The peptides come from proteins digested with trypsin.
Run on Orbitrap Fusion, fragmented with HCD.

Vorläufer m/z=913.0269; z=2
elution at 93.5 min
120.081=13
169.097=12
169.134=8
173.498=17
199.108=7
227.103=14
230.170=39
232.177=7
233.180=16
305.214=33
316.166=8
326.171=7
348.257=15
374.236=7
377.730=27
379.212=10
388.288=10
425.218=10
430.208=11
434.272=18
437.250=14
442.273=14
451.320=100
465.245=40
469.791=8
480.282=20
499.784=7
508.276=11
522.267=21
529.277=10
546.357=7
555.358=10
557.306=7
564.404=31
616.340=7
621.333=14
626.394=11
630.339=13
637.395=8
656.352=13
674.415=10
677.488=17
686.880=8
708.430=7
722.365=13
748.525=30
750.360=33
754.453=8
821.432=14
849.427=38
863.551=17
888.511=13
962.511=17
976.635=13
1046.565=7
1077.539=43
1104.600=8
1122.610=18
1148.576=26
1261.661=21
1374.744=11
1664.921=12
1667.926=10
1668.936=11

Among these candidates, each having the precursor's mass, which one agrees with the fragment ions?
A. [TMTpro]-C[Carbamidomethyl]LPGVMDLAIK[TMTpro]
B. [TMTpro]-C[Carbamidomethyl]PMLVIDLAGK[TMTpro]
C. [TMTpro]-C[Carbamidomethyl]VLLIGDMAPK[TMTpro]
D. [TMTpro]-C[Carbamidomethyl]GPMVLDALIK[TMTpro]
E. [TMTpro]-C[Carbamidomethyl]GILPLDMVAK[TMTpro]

Best fit: D

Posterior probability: 0.90
Peaks accounted for: y1 451.320, y2 564.404, y3 677.488, y4 748.525, y5 863.551, y6 976.635, b1 465.245, b2 522.267, b4 750.360, b5 849.427, b6 962.511, b7 1077.539, b8 1148.576, b9 1261.661, b10 1374.744, a1 437.250, a4 722.365, a5 821.432, cleaved tag 305.214